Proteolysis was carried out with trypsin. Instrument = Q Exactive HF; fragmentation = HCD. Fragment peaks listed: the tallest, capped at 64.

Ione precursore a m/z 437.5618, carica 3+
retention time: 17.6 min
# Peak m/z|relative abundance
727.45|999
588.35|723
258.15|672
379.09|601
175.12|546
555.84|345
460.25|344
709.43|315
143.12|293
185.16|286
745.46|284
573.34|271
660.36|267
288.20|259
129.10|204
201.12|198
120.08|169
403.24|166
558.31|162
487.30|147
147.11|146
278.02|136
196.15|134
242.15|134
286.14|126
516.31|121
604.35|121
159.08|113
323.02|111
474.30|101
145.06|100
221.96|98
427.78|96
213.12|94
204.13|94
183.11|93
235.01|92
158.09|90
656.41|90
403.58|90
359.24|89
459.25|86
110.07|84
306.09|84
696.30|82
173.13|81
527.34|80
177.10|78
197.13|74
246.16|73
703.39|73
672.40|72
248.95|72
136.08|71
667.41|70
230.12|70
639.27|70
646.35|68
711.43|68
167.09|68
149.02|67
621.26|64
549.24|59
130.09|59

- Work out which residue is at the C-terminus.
  The residue is arginine (R).

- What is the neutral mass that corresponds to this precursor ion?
  The m/z less the proton mass (1.00728), all multiplied by 3, is 1309.664 Da.

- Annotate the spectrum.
  175.12 -> y1 +R; 288.20 -> y2 +L; 460.25 -> y3 +D[+57.0215]; 573.34 -> y4 +I; 672.40 -> y5 +V; 639.27 -> b6; 158.09 -> y1-NH3; 621.26 -> b6-H2O; 159.08 -> a2; 110.07 -> immonium H

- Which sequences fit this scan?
  EGHSVEVID[+57.0215]LR
Estimated probability: 0.90

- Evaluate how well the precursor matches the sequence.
  With a calculated m/z of 437.5615, the error comes to +0.7 ppm.